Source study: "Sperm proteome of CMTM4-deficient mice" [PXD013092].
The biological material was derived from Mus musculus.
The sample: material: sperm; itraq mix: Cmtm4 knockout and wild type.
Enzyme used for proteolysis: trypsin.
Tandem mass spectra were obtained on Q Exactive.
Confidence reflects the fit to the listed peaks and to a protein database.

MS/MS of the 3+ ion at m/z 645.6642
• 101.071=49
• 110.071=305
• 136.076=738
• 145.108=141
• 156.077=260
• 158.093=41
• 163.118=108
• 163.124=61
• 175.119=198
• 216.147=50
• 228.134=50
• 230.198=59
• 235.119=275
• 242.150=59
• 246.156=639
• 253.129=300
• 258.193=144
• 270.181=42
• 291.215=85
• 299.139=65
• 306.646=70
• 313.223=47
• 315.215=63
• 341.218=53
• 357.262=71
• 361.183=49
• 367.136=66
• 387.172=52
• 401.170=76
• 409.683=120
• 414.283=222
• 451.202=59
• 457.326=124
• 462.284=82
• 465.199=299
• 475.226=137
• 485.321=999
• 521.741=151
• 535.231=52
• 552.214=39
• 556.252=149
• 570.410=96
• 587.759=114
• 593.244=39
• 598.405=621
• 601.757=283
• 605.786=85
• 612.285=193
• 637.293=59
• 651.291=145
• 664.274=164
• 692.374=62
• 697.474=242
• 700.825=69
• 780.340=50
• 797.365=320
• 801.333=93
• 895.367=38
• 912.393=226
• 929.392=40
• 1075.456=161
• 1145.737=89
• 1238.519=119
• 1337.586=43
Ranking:
* (itraq4)-LVGAIVYYDGQHNDAR 99%
Modified residues: an iTRAQ 4-plex tag on the N-terminus; Calculated mass: 1933.9768 Da; Protein match: Glycerol-3-phosphate dehydrogenase, mitochondrial (Gpd2, Q64521); Protein positions: 212-227; Organism: Mus musculus; Observed mass: 1933.971 Da; Stretches of unproven order: G10-Q11
Identified fragments: 485.321 b4, 136.076 Imm-Y, 246.156 y2, 598.405 b5, 797.365 y7, 110.071 Imm-H, 697.474 b6, 912.393 y8, 414.283 b3, 175.119 y1, 612.285 y5, 1075.456 y9, 258.193 b1, 145.108 intact tag, 475.226 y4, 457.326 a4, 1238.519 y10, 570.410 a5, 357.262 b2, 306.646 y5(2+), 367.136 HND internal, 230.198 a1, 242.150 GAI internal, 341.218 VGAI internal, 228.134 VGA internal, 780.340 y7-NH3, 361.183 y3, 101.071 Imm-Q, 1337.586 y11, 158.093 y1-NH3, 895.367 y8-NH3